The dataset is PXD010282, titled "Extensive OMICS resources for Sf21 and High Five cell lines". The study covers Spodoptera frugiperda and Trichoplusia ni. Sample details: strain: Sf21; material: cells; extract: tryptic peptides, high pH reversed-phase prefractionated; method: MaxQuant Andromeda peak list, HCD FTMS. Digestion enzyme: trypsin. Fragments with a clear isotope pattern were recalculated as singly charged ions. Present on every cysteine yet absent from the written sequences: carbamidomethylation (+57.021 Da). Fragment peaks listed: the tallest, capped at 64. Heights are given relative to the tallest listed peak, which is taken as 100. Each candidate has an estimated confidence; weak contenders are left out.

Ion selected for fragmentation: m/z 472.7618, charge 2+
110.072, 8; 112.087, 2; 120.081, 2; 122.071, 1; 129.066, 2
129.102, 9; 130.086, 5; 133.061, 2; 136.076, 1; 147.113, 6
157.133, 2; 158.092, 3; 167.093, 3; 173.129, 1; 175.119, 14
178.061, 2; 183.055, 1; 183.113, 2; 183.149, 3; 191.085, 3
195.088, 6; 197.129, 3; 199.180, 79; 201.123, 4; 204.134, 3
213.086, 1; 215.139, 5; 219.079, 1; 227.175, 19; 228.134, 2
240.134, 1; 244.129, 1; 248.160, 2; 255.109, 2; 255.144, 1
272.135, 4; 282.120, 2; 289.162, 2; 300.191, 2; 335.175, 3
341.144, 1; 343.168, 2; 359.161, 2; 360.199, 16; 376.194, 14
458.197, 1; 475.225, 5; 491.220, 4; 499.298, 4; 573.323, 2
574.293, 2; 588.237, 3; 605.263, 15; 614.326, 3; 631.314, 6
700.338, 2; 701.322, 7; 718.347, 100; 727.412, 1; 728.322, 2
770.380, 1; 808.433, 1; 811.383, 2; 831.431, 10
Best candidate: LISGVDANR [75%]; IILNDSNR [15%]
Identified fragments for the leading candidate: 718.35 y7+ | 199.18 a2+ | 227.18 b2+ | 360.20 y3+ | 175.12 y1+ | 831.43 y8+ | 701.32 y7-NH3+ | 631.31 y6+ | 475.23 y4+ | 201.12 internal IS | 272.14 y2-NH3+ | 158.09 y1-NH3+ | 700.34 y7-H2O+ | 183.11 internal IS-H2O | 112.09 imm R-NH3 | 289.16 y2+ | 574.29 y5+ | 244.13 internal SGV | 173.13 internal IS-CO | 458.20 y4-NH3+